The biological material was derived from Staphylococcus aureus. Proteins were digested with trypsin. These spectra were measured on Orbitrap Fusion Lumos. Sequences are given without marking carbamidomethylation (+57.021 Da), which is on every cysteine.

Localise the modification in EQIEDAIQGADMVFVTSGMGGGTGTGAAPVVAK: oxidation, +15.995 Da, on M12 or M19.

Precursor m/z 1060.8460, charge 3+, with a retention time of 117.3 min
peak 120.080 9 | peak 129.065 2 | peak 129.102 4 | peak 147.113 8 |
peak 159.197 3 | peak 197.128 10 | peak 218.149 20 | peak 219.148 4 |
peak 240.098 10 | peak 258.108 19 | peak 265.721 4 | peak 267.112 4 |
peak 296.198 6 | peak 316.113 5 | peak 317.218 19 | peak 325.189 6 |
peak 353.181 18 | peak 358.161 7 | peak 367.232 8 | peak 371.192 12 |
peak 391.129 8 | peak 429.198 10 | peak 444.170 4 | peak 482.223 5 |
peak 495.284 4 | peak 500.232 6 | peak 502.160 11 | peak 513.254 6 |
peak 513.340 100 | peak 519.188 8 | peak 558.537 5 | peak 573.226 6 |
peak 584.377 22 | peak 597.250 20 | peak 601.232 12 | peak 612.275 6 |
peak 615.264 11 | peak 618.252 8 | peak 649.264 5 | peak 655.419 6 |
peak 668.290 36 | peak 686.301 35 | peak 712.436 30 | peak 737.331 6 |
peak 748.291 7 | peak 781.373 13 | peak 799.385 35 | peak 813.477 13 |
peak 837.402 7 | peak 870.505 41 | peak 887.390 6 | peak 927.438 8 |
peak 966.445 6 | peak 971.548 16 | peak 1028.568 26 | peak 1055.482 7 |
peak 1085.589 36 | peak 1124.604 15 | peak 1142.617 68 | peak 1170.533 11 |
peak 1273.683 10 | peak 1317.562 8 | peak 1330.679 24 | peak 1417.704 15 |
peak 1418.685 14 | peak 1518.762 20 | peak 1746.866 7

Modified at M12: EQIEDAIQGADM[Oxidation]VFVTSGMGGGTGTGAAPVVAK. The observation of y16 at 1330.679, y17 at 1417.704 and y18 at 1518.762 is consistent with M12 and inconsistent with M19.

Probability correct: 99%
Assignments: y5 at 513.340, y14 at 1142.617, y10 at 870.505, b6-18 at 668.290, y13 at 1085.589, b6 at 686.301, b7 at 799.385, y8 at 712.436, y12 at 1028.568, y16 at 1330.679, y6 at 584.377, y2 at 218.149, y18 at 1518.762, b5-18 at 597.250, y3 at 317.218, b2 at 258.108, b3-18 at 353.181, y11 at 971.548, y14-18 at 1124.604, y17 at 1417.704, y9 at 813.477, b7-18 at 781.373, b3 at 371.192, b5 at 615.264, b11 at 1170.533, int(IEDA) at 429.198, int(PV) at 197.128, b2-18 at 240.098, imm(F) at 120.080, int(GADM[Oxidation]) at 391.129, b12 at 1317.562, int(APVV) at 367.232, y1 at 147.113, b8 at 927.438, y20-18 at 1746.866, b10 at 1055.482, int(IED) at 358.161, y7 at 655.419, b9-18 at 966.445, b4 at 500.232, int(PVV) at 296.198, b4-18 at 482.223, int(EDA) at 316.113, y1-18 at 129.102, int(GA) at 129.065